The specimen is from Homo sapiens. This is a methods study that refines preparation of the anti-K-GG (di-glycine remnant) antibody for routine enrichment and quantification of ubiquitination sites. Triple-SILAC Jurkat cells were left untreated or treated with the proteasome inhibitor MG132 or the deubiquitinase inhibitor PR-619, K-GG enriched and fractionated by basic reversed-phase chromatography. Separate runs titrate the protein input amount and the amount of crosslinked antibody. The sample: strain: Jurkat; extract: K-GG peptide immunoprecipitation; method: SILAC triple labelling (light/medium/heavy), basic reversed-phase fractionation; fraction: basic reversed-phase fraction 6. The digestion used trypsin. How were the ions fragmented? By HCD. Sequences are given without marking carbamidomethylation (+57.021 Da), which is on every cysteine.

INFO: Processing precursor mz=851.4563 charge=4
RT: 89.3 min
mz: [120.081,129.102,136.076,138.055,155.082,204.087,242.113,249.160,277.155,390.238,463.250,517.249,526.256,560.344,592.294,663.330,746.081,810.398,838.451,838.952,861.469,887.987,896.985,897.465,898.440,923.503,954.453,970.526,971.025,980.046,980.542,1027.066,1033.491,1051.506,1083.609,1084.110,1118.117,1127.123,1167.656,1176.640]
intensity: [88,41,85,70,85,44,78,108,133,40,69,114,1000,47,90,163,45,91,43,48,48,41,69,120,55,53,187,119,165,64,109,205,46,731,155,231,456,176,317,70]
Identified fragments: 463.250 (y5), 592.294 (y6), 663.330 (y7), 810.398 (y8), 954.453 (y10), 1051.506 (y11), 526.256 (y11 2+), 277.155 (b2), 390.238 (b3), 560.344 (b5), 861.469 (b15 2+), 896.985 (b16 2+), 970.526 (b17 2+), 1027.066 (b18 2+), 1083.609 (b19 2+), 1127.123 (b20 2+), 129.102 (y1-H2O), 1033.491 (y11-H2O), 517.249 (y11-H2O 2+), 887.987 (b16-H2O 2+), 1118.117 (b20-H2O 2+), 1167.656 (b21-H2O 2+), 249.160 (a2), 155.082 (int PG), 242.113 (int PGS), 120.081 (F immonium), 136.076 (Y immonium), 971.025 (b17 2+ isotope), 1084.110 (b19 2+ isotope)
Interpretation: LYLAVLSDRTPQNLHAFLISVPGSFAESGATK (probable)
Monoisotopic mass: 3401.7983 Da; Source protein: F-box/LRR-repeat protein 18 (FBXL18, Q96ME1); Residues: 249-280; Organism: Homo sapiens; Observed mass: 3401.796 Da